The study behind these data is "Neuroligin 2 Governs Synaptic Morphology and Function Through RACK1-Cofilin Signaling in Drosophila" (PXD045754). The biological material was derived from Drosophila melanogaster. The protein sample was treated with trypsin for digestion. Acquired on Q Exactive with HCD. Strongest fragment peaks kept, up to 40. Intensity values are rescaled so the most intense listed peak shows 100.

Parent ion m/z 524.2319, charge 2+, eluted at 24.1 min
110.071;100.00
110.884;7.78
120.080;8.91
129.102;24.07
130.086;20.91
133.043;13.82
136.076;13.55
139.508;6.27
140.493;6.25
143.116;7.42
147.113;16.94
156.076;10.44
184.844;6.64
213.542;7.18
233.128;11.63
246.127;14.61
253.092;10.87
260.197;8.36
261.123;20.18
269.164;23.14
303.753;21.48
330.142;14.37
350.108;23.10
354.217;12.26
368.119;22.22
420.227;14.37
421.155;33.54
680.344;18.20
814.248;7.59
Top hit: DDHPYC[Carbamidomethyl]IK
Certainty: 0.98
Modified residues: carbamidomethylation on C6 | Molecular formula: C45H66N12O15S | Calculated monoisotopic mass: 1046.4491 Da | Precursor mass error: +0.1 ppm | Explained intensity: 70% | Bonds covered: 4 of 7 | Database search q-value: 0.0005 | Source protein: Limpet, isoform J (Lmpt, M9MRX0) | Taxon: Drosophila melanogaster | Precursor neutral mass: 1046.449 Da | Residues the ladder does not order: D1-H3, P4-Y5
Peak assignments: 110.07 [immonium H], 129.10 [y1-H2O], 130.09 [y1-NH3], 133.04 [immonium C(cam)], 136.08 [immonium Y], 147.11 [y1], 233.13 [int. PY-CO], 253.09 [int. DH], 260.20 [y2], 261.12 [int. PY], 350.11 [b3-H2O], 368.12 [b3], 420.23 [y3], 421.16 [int. PYC[Carbamidomethyl]], 680.34 [y5]